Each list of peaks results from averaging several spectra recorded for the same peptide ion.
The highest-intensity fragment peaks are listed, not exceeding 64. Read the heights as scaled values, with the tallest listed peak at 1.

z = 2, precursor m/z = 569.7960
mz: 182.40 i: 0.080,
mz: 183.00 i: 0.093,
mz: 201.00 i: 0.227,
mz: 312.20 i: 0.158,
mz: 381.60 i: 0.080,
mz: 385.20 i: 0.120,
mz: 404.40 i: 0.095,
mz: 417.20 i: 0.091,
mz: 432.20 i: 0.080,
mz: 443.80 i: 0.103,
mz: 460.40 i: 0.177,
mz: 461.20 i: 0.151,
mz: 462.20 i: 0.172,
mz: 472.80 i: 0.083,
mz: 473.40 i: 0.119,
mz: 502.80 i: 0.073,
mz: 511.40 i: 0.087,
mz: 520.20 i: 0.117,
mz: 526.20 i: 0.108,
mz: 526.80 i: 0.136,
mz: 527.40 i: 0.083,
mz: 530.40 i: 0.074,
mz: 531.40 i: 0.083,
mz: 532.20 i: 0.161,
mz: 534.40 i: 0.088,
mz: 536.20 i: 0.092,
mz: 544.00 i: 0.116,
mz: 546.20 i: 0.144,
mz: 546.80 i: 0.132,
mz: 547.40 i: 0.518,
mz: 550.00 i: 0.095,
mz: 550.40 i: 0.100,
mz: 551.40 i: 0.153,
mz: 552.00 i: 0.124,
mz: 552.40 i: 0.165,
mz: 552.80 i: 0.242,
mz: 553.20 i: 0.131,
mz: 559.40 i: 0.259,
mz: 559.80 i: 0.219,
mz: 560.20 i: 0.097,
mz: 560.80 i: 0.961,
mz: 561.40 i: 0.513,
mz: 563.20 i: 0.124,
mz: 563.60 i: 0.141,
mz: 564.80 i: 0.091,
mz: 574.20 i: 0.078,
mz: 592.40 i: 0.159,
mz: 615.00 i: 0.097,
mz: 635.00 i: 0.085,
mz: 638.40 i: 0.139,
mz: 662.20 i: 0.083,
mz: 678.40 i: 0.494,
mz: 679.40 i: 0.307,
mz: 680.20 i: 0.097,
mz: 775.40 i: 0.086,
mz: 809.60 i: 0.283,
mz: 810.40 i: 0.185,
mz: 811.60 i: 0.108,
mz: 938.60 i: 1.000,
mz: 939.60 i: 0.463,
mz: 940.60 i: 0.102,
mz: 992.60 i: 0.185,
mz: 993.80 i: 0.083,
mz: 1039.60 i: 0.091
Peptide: VTEMMSSLLK, very high
Modified residues: none | Calculated mass: 1137.5774 Da | Matched intensity: 42% | Backbone bonds with an ion: 7 of 9 | Stretches of unproven order: S7-L9
Fragment annotation: b3-H2O 312.20, y4 460.40, y5-NH3 530.40, y5 547.40, precursor-H2O++ 560.80, b5-H2O 574.20, b5 592.40, y6 678.40, y7 809.60, y7 13C 810.40, y8 938.60, y8 13C 939.60, b9 992.60, y9 1039.60

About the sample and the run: This one is from Danio rerio. Fragment ions were generated by CID. Fragment m/z values are accurate only to about 0.5.